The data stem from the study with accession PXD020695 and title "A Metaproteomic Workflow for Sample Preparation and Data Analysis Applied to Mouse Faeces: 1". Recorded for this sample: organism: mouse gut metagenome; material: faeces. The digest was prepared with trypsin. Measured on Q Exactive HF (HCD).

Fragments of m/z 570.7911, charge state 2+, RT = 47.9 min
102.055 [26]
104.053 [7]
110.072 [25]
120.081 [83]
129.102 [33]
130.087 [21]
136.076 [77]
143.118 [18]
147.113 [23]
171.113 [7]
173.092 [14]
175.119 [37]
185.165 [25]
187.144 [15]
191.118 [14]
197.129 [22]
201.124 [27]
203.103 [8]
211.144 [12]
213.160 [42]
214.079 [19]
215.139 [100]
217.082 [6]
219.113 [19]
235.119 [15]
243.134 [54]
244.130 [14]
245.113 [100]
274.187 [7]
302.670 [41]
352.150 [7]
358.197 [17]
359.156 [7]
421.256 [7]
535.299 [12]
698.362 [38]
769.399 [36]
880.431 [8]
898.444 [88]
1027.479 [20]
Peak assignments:
ion	m/z
y_1 +R	175.119
y_2 +V	274.187
y_3 +F	421.256
y_4 +N	535.299
y_5 +Y	698.362
y_6 +A	769.399
y_7 +E	898.444
y_8 +E	1027.479
b_2 +LE	243.134
y_7-18	880.431
a_2	215.139
Imm-E	102.055
Imm-F	120.081
Imm-Y	136.076
Candidate peptides:
* LEEAYNFVR (99%)
Mods: none; Calculated monoisotopic mass: 1139.5611 Da; Explained intensity: 52%; Observed mass: 1139.568 Da